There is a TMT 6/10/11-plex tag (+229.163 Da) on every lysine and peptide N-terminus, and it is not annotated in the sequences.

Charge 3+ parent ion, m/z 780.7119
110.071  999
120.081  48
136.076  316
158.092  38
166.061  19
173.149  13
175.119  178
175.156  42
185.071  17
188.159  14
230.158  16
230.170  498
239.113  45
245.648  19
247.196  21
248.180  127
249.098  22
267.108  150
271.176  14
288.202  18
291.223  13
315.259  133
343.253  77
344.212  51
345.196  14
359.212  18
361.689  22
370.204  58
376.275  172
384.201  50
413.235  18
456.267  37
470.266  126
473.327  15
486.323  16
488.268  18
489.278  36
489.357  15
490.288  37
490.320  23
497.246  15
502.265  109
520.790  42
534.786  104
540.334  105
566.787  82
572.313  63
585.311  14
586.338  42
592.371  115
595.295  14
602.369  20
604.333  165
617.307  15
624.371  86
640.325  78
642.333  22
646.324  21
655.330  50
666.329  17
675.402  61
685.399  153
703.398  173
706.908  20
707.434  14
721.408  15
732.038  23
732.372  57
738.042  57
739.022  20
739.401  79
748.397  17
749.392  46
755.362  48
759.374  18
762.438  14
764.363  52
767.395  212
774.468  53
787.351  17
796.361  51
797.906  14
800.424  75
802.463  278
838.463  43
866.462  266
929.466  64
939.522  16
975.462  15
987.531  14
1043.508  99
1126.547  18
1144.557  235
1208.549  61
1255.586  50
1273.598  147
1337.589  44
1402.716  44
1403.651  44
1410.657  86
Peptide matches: {"IM(+15.99)NYVHETNEDIM(+15.99)SNLR": "secure"}
Modified residues: oxidation on M2 and oxidation on M13
Molecular formula: C95[13C]4H159N26[15N]O34S2
Calculated mass: 2339.1089 Da
Bond coverage: 12 of 16
Neutral mass: 2339.114 Da
Order not shown by the fragments: N9-D11, I12-M13, S14-N15
Identified fragments: Imm-H (110.07), Imm-Y (136.08), y1-NH3 (158.09), y1 (175.12), intact tag (230.17), y2-NH3 (271.18), y2 (288.20), a1 (315.26), b1 (343.25), y4 (489.28), b2 (490.29), b6^2+ (502.27), b3-CH4SO (540.33), b7^2+ (566.79), y5-CH4SO (572.31), b3 (604.33), b8^2+ (617.31), y6-CH4SO (685.40), b4-CH4SO (703.40), y6-NH3 (732.37), a4 (739.40), y6 (749.39), p-CH4SO^3+ (759.37), b4 (767.40), b11-H2O^2+ (787.35), b11^2+ (796.36), y7-CH4SO (800.42), b5-CH4SO (802.46), a5 (838.46), b5 (866.46), y8-CH4SO (929.47), b6-CH4SO (939.52), y8-H2O (975.46), y9-CH4SO (1043.51), y10-CH4SO (1144.56), y10 (1208.55), y11-CH4SO (1273.60), y11 (1337.59), y12-CH4SO (1410.66)

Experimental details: The biological material was derived from Plasmodium falciparum. Sample conditions: material: schizont-infected erythrocytes; genotype: PfAIP-2xFKBP-GFP with mCherry-FRB-BirA* ligase; extract: streptavidin enrichment of biotinylated proteins; method: TMT labelling, nanoLC-MS/MS Q Exactive Plus, positive DDA; mixed samples: rapalog-treated and untreated. Protease used: trypsin.